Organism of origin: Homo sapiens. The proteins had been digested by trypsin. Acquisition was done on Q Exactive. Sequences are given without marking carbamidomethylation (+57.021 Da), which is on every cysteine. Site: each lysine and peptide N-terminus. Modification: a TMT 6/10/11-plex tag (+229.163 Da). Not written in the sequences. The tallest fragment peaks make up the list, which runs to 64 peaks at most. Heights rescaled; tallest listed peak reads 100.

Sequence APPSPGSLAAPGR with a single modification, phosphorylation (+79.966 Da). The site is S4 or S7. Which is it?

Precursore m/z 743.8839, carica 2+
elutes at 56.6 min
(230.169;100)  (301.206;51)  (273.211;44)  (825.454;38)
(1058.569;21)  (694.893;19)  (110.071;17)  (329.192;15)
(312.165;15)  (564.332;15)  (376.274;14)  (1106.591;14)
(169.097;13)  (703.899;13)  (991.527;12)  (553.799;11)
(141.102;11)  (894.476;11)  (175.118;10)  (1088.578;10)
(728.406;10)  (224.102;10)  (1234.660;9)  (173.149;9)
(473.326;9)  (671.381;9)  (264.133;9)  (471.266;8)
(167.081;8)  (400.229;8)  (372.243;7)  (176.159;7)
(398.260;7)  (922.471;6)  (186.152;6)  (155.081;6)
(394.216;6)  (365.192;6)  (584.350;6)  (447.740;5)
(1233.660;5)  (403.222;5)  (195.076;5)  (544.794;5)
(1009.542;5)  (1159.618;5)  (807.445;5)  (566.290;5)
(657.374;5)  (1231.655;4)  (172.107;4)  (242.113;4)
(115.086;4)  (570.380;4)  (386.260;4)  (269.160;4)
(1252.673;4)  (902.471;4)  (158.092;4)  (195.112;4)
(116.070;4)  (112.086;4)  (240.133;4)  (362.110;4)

Compatible with y7 at 671.381, y8 at 728.406 and y9 at 825.454: S4. Not compatible: S7. APPS[Phospho]PGSLAAPGR, with S4 as the site.

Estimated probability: 99%
Peak labels:
* 112.09 = Imm-R-17
* 141.10 = int(AP-28)
* 155.08 = int(PG)
* 158.09 = y1-17
* 169.10 = int(AP)
* 175.12 = y1
* 195.11 = int(PP)
* 224.10 = int(PGS-18)
* 230.17 = whole tag
* 240.13 = int(AAP)
* 242.11 = int(PGS)
* 273.21 = a1
* 301.21 = b1
* 312.17 = y3-17
* 329.19 = y3
* 362.11 = int(PPS[Phospho])
* 398.26 = b2
* 400.23 = y4
* 447.74 = y10-98(2+)
* 471.27 = y5
* 544.79 = y12-98(2+)
* 564.33 = b4-98
* 584.35 = y6
* 671.38 = y7
* 694.89 = p-98(2+)
* 728.41 = y8
* 807.45 = y9-18
* 825.45 = y9
* 894.48 = y10-98
* 991.53 = y11-98
* 1088.58 = y12-98